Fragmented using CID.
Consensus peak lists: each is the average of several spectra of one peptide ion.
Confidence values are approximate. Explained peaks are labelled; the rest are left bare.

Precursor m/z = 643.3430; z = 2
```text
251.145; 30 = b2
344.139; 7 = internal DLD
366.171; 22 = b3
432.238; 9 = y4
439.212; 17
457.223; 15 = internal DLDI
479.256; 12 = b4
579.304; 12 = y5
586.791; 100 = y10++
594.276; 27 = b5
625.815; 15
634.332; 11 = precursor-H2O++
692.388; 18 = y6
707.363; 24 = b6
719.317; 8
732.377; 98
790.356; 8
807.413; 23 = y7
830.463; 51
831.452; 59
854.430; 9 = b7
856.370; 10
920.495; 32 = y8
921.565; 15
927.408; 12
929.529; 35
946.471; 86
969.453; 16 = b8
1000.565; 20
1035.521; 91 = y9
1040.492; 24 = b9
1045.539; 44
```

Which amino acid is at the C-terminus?
Lysine (K).

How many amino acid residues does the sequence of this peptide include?
Number of residues: 11.

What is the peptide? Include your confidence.
LHDLDIFDAVK, probability 0.99

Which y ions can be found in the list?
y4, y5, y6, y7, y8, y9 and y10.

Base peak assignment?
What appears at m/z 586.791 is y10++, namely the last 10 residues (HDLDIFDAVK), charge 2+.